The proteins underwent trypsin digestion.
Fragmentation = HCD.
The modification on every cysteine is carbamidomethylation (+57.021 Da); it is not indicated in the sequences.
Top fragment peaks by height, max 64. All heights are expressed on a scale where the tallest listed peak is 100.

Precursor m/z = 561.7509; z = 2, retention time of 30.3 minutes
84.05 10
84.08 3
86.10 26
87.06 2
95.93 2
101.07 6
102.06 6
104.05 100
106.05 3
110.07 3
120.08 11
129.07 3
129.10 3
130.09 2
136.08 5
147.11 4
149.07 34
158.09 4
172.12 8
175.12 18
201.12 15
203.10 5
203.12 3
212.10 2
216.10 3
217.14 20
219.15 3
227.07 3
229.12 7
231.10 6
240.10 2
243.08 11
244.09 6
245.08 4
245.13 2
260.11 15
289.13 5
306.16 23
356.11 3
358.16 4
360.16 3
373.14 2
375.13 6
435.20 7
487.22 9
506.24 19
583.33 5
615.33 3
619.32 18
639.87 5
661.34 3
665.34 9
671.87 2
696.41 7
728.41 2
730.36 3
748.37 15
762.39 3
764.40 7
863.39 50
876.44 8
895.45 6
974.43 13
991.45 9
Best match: MQDELAEMR [0.99]
Formula: C44H75N13O17S2
Precursor error: +2.4 ppm
Intensity explained: 65%
Bonds covered: 8 of 8
Precursor neutral mass: 1121.487 Da
Order taken from the database: none
Peaks accounted for:
84.05 10 imm E-H2O
84.08 3 unknown
86.10 26 imm L/I
87.06 2 unknown
95.93 2 unknown
101.07 6 imm Q
102.06 6 imm E
104.05 100 imm M
106.05 3 unknown
110.07 3 unknown
120.08 11 unknown
129.07 3 unknown
129.10 3 unknown
130.09 2 unknown
136.08 5 unknown
147.11 4 unknown
149.07 34 unknown
158.09 4 y1-NH3
172.12 8 unknown
175.12 18 y1
201.12 15 unknown
203.10 5 unknown
203.12 3 unknown
212.10 2 unknown
216.10 3 QD-CO internal
217.14 20 unknown
219.15 3 unknown
227.07 3 DE-H2O internal
229.12 7 unknown
231.10 6 unknown
240.10 2 unknown
243.08 11 b2-NH3
244.09 6 QD internal
245.08 4 DE internal
245.13 2 unknown
260.11 15 b2
289.13 5 y2-NH3
306.16 23 y2
356.11 3 unknown
358.16 4 DEL internal
360.16 3 unknown
373.14 2 QDE internal
375.13 6 b3
435.20 7 y3
487.22 9 y8-H2O(2+)
506.24 19 y4
583.33 5 unknown
615.33 3 unknown
619.32 18 y5
639.87 5 unknown
661.34 3 unknown
665.34 9 unknown
671.87 2 unknown
696.41 7 unknown
728.41 2 unknown
730.36 3 y6-H2O
748.37 15 y6
762.39 3 unknown
764.40 7 unknown
863.39 50 y7
876.44 8 unknown
895.45 6 unknown
974.43 13 y8-NH3
991.45 9 y8